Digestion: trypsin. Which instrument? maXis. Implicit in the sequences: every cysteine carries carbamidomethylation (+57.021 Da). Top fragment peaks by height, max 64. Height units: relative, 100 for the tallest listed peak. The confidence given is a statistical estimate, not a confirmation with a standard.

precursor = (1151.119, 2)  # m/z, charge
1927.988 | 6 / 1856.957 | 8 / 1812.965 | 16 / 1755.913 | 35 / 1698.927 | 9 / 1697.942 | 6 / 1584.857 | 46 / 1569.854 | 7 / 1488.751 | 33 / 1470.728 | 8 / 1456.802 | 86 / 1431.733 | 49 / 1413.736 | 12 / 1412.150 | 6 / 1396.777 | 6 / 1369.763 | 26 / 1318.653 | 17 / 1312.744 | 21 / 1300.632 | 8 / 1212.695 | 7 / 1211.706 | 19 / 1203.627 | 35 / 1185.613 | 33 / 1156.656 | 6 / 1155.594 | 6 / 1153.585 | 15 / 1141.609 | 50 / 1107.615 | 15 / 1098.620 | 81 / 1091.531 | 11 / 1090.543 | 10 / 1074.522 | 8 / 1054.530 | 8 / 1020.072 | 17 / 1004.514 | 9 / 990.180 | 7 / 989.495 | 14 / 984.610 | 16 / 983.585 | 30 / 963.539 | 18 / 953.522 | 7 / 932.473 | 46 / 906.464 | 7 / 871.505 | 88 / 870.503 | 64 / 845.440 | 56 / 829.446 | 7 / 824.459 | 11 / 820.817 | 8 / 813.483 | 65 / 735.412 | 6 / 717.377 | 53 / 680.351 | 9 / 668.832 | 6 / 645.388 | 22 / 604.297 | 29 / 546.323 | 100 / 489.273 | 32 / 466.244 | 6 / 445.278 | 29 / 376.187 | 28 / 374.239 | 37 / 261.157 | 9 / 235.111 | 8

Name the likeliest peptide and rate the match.
DFLLDLQSGTLDLGPAVTALNK
Match confidence: near certain, 99%

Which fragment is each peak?
* 235.111 = a2
* 261.157 = y2
* 374.239 = y3
* 376.187 = b3
* 445.278 = y4
* 489.273 = b4
* 546.323 = y5
* 604.297 = b5
* 645.388 = y6
* 717.377 = b6
* 813.483 = y8
* 845.440 = b7
* 870.503 = y9
* 932.473 = b8
* 963.539 = y19(2+)
* 983.585 = y10
* 989.495 = b9
* 1020.072 = y20(2+)
* 1090.543 = b10
* 1098.620 = y11
* 1185.613 = b11-18
* 1203.627 = b11
* 1211.706 = y12
* 1300.632 = b12-18
* 1312.744 = y13
* 1318.653 = b12
* 1369.763 = y14
* 1413.736 = b13-18
* 1431.733 = b13
* 1456.802 = y15
* 1470.728 = b14-18
* 1488.751 = b14
* 1584.857 = y16
* 1697.942 = y17
* 1755.913 = b17
* 1812.965 = y18
* 1856.957 = b18
* 1927.988 = b19

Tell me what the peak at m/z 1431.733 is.
The ion b13 gives the peak at m/z 1431.733; it corresponds to the first 13 residues (DFLLDLQSGTLDL), charge 1+.

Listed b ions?
b3, b4, b5, b6, b7, b8, b9, b10, b11, b12, b13, b14, b17, b18 and b19.